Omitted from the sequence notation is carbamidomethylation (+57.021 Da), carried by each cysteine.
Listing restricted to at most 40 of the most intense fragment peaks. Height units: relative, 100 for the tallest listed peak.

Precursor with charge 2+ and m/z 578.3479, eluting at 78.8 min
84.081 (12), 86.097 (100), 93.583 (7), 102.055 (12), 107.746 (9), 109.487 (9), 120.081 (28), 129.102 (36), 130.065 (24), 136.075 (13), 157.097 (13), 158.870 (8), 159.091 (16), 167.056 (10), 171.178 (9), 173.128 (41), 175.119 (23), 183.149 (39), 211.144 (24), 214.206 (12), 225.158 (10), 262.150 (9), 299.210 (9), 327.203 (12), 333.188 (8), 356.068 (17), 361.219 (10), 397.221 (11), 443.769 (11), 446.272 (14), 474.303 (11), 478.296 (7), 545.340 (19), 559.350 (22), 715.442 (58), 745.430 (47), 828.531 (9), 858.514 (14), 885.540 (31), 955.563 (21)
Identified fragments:
m/z 175.119: y(1)
m/z 262.150: y(2)
m/z 333.188: y(3)
m/z 446.272: y(4)
m/z 559.350: y(5)
m/z 745.430: y(6)
m/z 858.514: y(7)
m/z 955.563: y(8)
m/z 478.296: y(8)++
m/z 173.128: a(2)
m/z 183.149: IP-CO internal
m/z 211.144: IP internal
m/z 397.221: PLW internal
m/z 86.097: imm. L/I
m/z 159.091: imm. W
Hits:
  SIPLWLLASR (99%)
Mods: none; Precursor error: +0.1 ppm; Intensity explained: 50%; Bond coverage: 8 of 9; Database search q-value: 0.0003; Taxon: Aspergillus brasiliensis
Likely interfering peptide: GVLGLGLALVSR, 2+, precursor 577.87. Ions: b(2) 157.097, b(4) 327.203, y(3) 361.219, y(4) 474.303, y(5) 545.340, y(7) 715.442, y(8) 828.531

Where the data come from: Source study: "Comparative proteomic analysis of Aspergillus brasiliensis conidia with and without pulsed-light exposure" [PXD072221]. The biological material was derived from Aspergillus brasiliensis CBS 101740. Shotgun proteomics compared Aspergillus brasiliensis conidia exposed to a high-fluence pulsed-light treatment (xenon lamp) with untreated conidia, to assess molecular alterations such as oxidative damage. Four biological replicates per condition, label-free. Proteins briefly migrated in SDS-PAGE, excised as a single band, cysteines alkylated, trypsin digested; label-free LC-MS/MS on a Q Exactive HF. Proteins were cut into peptides with trypsin. The mass spectrometer used for acquisition was Q Exactive HF.